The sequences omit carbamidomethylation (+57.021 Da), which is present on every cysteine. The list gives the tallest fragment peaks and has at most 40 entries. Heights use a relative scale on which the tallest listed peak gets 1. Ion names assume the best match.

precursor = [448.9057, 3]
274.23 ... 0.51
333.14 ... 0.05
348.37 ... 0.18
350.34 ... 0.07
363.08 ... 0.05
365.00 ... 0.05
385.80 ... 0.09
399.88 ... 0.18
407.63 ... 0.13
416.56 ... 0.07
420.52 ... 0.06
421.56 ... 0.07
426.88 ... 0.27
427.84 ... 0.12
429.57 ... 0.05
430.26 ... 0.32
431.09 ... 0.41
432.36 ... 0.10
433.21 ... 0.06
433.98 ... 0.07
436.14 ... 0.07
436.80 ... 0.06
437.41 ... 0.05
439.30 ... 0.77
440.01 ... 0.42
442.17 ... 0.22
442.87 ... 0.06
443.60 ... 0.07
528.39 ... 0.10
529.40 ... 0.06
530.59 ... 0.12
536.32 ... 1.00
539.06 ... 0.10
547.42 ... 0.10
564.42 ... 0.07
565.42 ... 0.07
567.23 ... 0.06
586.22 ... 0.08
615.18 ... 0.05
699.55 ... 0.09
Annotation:
y2+: 274.23
b5++: 350.34
b6++: 399.88
b3-H2O+: 439.30
b9++: 536.32
y5+: 547.42
b5+: 699.55
Best match: HRYEIVSADVR
Confidence in the match: strong, 95%
Other possibilities: none found
Mods: none
Monoisotopic mass: 1343.6946 Da
Mass error: +0.5 ppm
Cleavages seen: 3 of 10
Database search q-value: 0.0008
Protein: PH domain-containing protein (Tb06.5F5.720, Q583N3)
Organism: Trypanosoma brucei
Observed mass: 1343.695 Da
Residues whose order the peaks leave open: H1-I5, S7-D9, V10-R11

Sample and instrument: Sample source (organism): Trypanosoma brucei. Conditions of this sample: material: bloodstream-form cells, affinity-purified protein complexes; extract: tandem affinity purification eluate. The protein sample was treated with trypsin for digestion. The peptide ions were fragmented by CID; the mass spectrometer was LTQ Orbitrap. Fragment tolerance: 0.5 m/z.